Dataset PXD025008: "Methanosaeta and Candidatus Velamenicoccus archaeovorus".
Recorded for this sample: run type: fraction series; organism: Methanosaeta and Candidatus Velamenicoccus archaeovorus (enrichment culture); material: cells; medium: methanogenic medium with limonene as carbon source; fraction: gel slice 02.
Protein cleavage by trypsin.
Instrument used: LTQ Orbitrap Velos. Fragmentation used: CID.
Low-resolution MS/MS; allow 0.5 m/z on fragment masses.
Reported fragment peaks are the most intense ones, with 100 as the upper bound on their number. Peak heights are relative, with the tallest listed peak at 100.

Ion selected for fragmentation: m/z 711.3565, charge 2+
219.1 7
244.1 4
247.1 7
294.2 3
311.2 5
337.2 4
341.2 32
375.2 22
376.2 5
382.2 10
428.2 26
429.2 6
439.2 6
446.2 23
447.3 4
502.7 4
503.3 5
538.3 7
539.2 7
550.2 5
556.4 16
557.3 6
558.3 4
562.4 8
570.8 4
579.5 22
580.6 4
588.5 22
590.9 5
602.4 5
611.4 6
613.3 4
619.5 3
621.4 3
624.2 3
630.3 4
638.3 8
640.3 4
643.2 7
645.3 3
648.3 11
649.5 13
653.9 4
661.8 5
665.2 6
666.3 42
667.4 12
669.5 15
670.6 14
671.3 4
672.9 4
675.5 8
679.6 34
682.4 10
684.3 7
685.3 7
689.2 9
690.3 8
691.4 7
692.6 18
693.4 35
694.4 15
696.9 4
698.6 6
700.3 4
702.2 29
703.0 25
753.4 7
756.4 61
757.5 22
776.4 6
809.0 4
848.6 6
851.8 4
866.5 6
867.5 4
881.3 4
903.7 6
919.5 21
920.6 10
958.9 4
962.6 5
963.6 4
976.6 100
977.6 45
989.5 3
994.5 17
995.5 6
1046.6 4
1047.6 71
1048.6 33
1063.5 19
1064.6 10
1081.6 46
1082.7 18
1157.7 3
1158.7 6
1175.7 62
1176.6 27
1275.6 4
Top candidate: M[Oxidation]VQAGYSLQSPPK (confidence 98%)
Modifications: oxidation on M1
Molecular formula: C62H100N16O20S
Precursor error: -2.5 ppm
Explained intensity: 68%
Backbone bonds with an ion: 10 of 12
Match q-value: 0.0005
Residues the ladder does not order: M1-V2
Fragment matches: [(341.2, "y3"), (556.4, "y5"), (669.5, "y6"), (756.4, "y7"), (919.5, "y8"), (976.6, "y9"), (1047.6, "y10"), (1175.7, "y11"), (588.5, "y11 2+"), (247.1, "b2"), (375.2, "b3"), (446.2, "b4"), (503.3, "b5"), (666.3, "b6"), (753.4, "b7"), (866.5, "b8"), (994.5, "b9"), (1081.6, "b10"), (1275.6, "b12"), (538.3, "y5-H2O"), (1157.7, "y11-H2O"), (579.5, "y11-H2O 2+"), (648.3, "b6-H2O"), (1063.5, "b10-H2O"), (219.1, "a2"), (428.2, "b4-H2O or y4"), (638.3, "a6 or y12 2+"), (702.2, "parent-H2O 2+"), (376.2, "b3 isotope"), (447.3, "b4 isotope"), (557.3, "y5 isotope"), (667.4, "b6 isotope"), (757.5, "y7 isotope"), (920.6, "y8 isotope"), (977.6, "y9 isotope"), (995.5, "b9 isotope"), (1048.6, "y10 isotope"), (1064.6, "b10-H2O isotope"), (1082.7, "b10 isotope"), (1176.6, "y11 isotope")]